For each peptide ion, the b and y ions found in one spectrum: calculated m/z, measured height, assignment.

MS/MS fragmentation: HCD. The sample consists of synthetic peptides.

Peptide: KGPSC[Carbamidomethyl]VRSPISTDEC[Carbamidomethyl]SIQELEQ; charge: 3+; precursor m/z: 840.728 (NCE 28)
147.076 (100) y1
276.119 (18) y2
389.203 (10) y3
518.246 (4) y4
541.792 (7) b10^2
585.308 (5) b11^2
646.304 (6) y5
693.346 (6) b13^2
757.867 (13) b14^2
785.409 (6) b7
837.882 (9) b15^2
881.398 (30) b16^2
937.940 (28) b17^2
1001.970 (19) b18^2
1066.491 (32) b19^2
1123.033 (22) b20^2
1187.554 (13) b21^2

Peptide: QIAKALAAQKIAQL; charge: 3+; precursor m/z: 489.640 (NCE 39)
132.102 (100) y1
242.150 (80) b2
260.160 (14) y2
313.187 (25) b3
331.198 (5) y3
441.282 (85) b4
444.282 (4) y4
512.319 (74) b5
572.377 (22) y5
625.403 (15) b6
696.440 (23) b7
700.435 (7) y6
767.477 (20) b8
771.472 (9) y7
842.509 (6) y8
895.536 (22) b9

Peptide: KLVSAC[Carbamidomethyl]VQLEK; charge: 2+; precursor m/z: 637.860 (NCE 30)
147.113 (14) y1
242.186 (19) b2
276.155 (12) y2
330.181 (1) b6^2
341.255 (23) b3
379.715 (2) b7^2
389.239 (12) y3
428.287 (4) b4
443.744 (4) b8^2
499.324 (4) b5
517.298 (12) y4
616.366 (9) y5
659.354 (7) b6
758.423 (11) b7
776.397 (18) y6
847.434 (20) y7
886.482 (14) b8
934.466 (88) y8
999.566 (10) b9
1033.535 (100) y9
1128.608 (11) b10
1146.619 (43) y10

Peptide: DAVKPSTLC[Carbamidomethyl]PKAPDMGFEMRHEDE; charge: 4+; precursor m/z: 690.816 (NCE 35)
148.060 (51) y1
187.071 (100) b2
263.087 (25) y2
286.140 (60) b3
343.149 (3) y5^2
392.130 (5) y3
408.669 (20) y6^2
414.235 (11) b4
473.190 (21) y7^2
486.745 (4) b9^2
498.199 (3) y12^3
511.287 (9) b5
529.189 (19) y4
546.724 (17) y8^2
575.235 (19) y9^2
596.927 (7) y15^3
598.320 (12) b6
599.318 (7) b11^2
634.837 (17) b12^2
640.755 (40) y10^2
650.271 (7) y16^3
698.269 (3) y11^2
699.367 (21) b7
740.877 (32) b14^2
744.692 (7) b20^3
746.795 (62) y12^2
750.659 (5) y19^3
782.314 (38) y13^2
783.010 (59) y20^3
790.378 (5) b21^3
812.451 (28) b8
816.331 (44) y6
825.708 (12) y21^3
834.908 (10) b16^2
846.361 (14) y14^2
894.888 (61) y15^2
945.373 (38) y7
972.482 (17) b9
974.903 (15) y16^2
1031.445 (4) y17^2
1081.969 (5) y18^2
1092.442 (10) y8
1125.485 (12) y19^2
1149.463 (24) y9
1174.011 (5) y20^2
1280.503 (12) y10
1492.583 (9) y12

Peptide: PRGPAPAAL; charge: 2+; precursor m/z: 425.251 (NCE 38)
132.102 (57) y1
203.139 (26) y2
204.621 (2) b4^2
240.140 (13) b5^2
254.161 (20) b2
274.176 (1) y3
288.666 (65) b6^2
311.183 (4) b3
324.185 (9) b7^2
371.229 (2) y4
408.235 (4) b4
479.272 (100) b5
576.325 (8) b6
647.362 (62) b7
718.399 (16) b8
752.441 (1) y8

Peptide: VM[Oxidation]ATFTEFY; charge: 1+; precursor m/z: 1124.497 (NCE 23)
247.111 (7) b2
318.148 (9) b3
329.150 (3) y2
419.196 (24) b4
559.240 (6) y4
566.264 (37) b5
667.312 (32) b6
706.308 (17) y5
796.355 (100) b7
807.356 (13) y6
878.393 (20) y7
943.423 (95) b8

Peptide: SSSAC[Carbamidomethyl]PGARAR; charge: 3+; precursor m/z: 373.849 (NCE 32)
175.071 (25) b2
175.119 (35) y1
246.156 (7) y2
265.662 (7) y5^2
314.188 (98) y6^2
394.203 (68) y7^2
429.722 (52) y8^2
473.238 (100) y9^2
516.754 (28) y10^2
530.316 (3) y5
627.369 (39) y6

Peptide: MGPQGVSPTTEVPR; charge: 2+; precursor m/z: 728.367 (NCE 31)
175.119 (2) y1
189.069 (1) b2
272.172 (16) y2
286.122 (6) b3
371.240 (8) y3
400.219 (2) y7^2
414.181 (8) b4
471.202 (7) b5
500.283 (2) y4
570.270 (11) b6
585.809 (2) y11^2
601.330 (3) y5
634.336 (47) y12^2
657.302 (4) b7
662.846 (11) y13^2
702.378 (2) y6
799.431 (55) y7
886.463 (100) y8
985.531 (20) y9
1042.553 (68) y10
1170.611 (10) y11
1184.562 (1) b12
1324.686 (1) y13

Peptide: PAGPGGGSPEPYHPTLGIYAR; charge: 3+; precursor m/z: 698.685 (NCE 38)
169.097 (26) b2
175.119 (22) y1
226.119 (28) b3
380.193 (4) b5
409.219 (4) y3
445.758 (3) y8^2
514.288 (10) y9^2
579.325 (14) y5
581.268 (6) b8
644.346 (14) y11^2
678.321 (3) b9
692.409 (12) y6
757.394 (7) y13^2
793.457 (9) y7
807.363 (8) b10
843.418 (6) b18^2
857.931 (6) y16^2
886.442 (5) y17^2
890.509 (100) y8
963.479 (5) y19^2
1027.568 (11) y9
1067.479 (3) b12
1190.632 (4) y10
1287.684 (16) y11
1513.780 (6) y13

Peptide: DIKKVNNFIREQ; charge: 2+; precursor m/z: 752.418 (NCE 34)
147.076 (8) y1
229.118 (4) b2
276.119 (2) y2
357.213 (3) b3
432.220 (18) y3
485.308 (11) b4
545.304 (14) y4
574.315 (28) y9^2
584.377 (17) b5
614.862 (4) b10^2
638.362 (37) y10^2
679.383 (3) b11^2
692.373 (14) y5
694.904 (10) y11^2
698.420 (3) b6
806.416 (20) y6
812.462 (1) b7
920.458 (76) y7
959.531 (1) b8
1019.527 (100) y8
1147.622 (54) y9
1275.717 (7) y10

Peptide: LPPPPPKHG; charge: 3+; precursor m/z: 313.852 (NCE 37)
211.144 (9) b2
213.098 (92) y2
268.153 (15) y5^2
308.197 (7) b3
316.679 (22) y6^2
341.193 (14) y3
365.206 (9) y7^2
438.246 (38) y4
535.299 (100) y5
632.352 (30) y6

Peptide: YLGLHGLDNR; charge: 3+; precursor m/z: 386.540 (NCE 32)
175.119 (11) y1
277.155 (2) b2
289.162 (92) y2
334.176 (2) b3
356.180 (88) y6^2
404.189 (9) y3
412.722 (5) y7^2
441.233 (17) y8^2
497.775 (11) y9^2
517.273 (11) y4
574.294 (100) y5
711.353 (25) y6
824.437 (2) y7
881.459 (2) y8

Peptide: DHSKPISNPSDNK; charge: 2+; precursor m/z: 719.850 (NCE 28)
253.093 (82) b2
261.156 (23) y2
340.125 (33) b3
376.183 (8) y3
468.220 (23) b4
560.267 (27) y5
589.775 (5) b11^2
646.797 (5) b12^2
662.336 (38) y12^2
674.310 (7) y6
678.357 (5) b6
761.342 (14) y7
879.432 (15) b8
971.479 (100) y9
1099.574 (19) y10
1178.544 (19) b11
1186.606 (27) y11

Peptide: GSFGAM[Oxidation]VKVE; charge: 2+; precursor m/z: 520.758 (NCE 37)
145.061 (37) b2
148.060 (74) y1
247.129 (35) y2
292.129 (14) b3
311.167 (25) y5^2
346.686 (7) y6^2
349.151 (7) b4
375.224 (100) y3
420.188 (5) b5
448.731 (6) y8^2
474.292 (42) y4
621.328 (45) y5
666.292 (12) b7
692.365 (28) y6
749.386 (65) y7
893.455 (4) b9